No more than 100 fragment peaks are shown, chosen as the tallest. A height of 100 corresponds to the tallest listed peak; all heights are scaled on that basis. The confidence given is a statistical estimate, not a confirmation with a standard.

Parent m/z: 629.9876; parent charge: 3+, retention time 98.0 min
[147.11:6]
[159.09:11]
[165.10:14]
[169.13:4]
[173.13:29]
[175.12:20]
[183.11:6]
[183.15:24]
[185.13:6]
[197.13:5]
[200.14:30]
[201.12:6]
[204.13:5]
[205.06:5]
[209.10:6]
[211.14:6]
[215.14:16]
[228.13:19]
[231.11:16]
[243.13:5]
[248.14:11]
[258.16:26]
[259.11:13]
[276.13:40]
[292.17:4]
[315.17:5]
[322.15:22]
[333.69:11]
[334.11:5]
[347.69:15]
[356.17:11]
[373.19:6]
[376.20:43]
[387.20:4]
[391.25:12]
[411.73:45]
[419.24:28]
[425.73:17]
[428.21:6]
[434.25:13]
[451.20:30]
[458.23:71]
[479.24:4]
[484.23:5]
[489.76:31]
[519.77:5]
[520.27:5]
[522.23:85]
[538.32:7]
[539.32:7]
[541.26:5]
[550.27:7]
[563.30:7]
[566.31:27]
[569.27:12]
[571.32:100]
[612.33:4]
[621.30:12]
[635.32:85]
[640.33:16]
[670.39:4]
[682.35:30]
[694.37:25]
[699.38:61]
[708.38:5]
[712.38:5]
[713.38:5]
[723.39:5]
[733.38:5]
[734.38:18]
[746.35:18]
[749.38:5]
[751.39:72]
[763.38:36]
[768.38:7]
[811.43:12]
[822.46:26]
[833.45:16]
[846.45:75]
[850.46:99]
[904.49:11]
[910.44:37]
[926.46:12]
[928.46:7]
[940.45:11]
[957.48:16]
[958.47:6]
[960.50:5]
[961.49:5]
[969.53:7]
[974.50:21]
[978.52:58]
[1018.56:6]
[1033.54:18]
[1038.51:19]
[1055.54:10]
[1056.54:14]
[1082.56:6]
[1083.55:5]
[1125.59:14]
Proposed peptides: {"PIAHFQGVQFQLAEM[+15.9949]R": 0.99}
Modified residues: oxidation on M15; Molecular formula: C85H130N24O23S; Cleavages seen: 13 of 15; Residues whose order the peaks leave open: P1-I2, A3-H4
Interpreted peaks: 175.12 [y1]; 322.15 [y2]; 451.20 [y3]; 522.23 [y4]; 635.32 [y5]; 763.38 [y6]; 910.44 [y7]; 1038.51 [y8]; 211.14 [b2]; 419.24 [b4]; 566.31 [b5]; 694.37 [b6]; 347.69 [b6(2+)]; 751.39 [b7]; 376.20 [b7(2+)]; 850.46 [b8]; 425.73 [b8(2+)]; 978.52 [b9]; 489.76 [b9(2+)]; 1125.59 [b10]; 563.30 [b10(2+)]; 258.16 [y2-64]; 458.23 [y4-64]; 571.32 [y5-64]; 699.38 [y6-64]; 746.35 [y6-17]; 373.19 [y6-18(2+)]; 846.45 [y7-64]; 974.50 [y8-64]; 733.38 [b7-18]; 960.50 [b9-18]; 961.49 [b9-17]; 183.15 [a2]; 391.25 [a4]; 538.32 [a5]; 822.46 [a8]; 185.13 [IA internal]; 200.14 [VQ-28 internal]; 209.10 [AH internal]; 228.13 [VQ internal]; 248.14 [FQ-28 internal]; 276.13 [FQ internal]; 356.17 [AHF internal]; 484.23 [AHFQ internal]

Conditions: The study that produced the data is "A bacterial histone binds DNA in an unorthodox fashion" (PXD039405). Sample details: organism: Bdellovibrio bacteriovorus; material: cells; extract: whole cell extract; method: Q Exactive, HCD, 120 min gradient. Proteins were cut into peptides with trypsin. Peptide fragmentation: HCD.